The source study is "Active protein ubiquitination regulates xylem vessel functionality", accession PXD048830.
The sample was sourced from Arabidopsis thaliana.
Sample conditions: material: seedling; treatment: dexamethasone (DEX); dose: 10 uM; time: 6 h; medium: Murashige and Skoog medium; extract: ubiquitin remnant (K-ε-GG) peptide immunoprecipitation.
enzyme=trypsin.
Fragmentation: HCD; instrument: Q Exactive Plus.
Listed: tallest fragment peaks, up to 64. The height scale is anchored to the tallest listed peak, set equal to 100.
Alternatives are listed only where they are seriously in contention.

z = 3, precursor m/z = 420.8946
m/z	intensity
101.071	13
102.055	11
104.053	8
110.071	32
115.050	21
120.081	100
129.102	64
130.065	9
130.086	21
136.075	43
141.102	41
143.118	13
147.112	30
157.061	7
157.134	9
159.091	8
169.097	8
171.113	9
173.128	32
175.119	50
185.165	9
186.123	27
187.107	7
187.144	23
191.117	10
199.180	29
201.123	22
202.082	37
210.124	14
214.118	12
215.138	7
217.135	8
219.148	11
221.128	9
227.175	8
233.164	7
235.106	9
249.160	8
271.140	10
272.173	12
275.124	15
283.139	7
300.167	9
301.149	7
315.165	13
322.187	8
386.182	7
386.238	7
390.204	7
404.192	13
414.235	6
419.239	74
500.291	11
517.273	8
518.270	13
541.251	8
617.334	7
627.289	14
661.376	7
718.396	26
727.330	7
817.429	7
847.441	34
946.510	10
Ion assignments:
175.119  y1
322.187  y2
419.239  y3
210.124  y3^2
661.376  y4
718.396  y5
847.441  y6
946.510  y7
201.123  b2
315.165  b3
414.235  b4
173.128  a2
386.238  a4
283.139  SNV-18 internal
301.149  SNV internal
102.055  Imm-E
120.081  Imm-F
Interpretation: LSNVEGK(+114.04)PFR
Assignment confidence: 0.99
Modified residues: a diglycine remnant of ubiquitin on K7
Elemental formula: C55H89N17O17
Calculated monoisotopic mass: 1259.6622 Da
Precursor mass error: -0.2 ppm
Share of listed intensity explained: 38%
Bond coverage: 8 of 9
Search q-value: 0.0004
Stretches of unproven order: L1-S2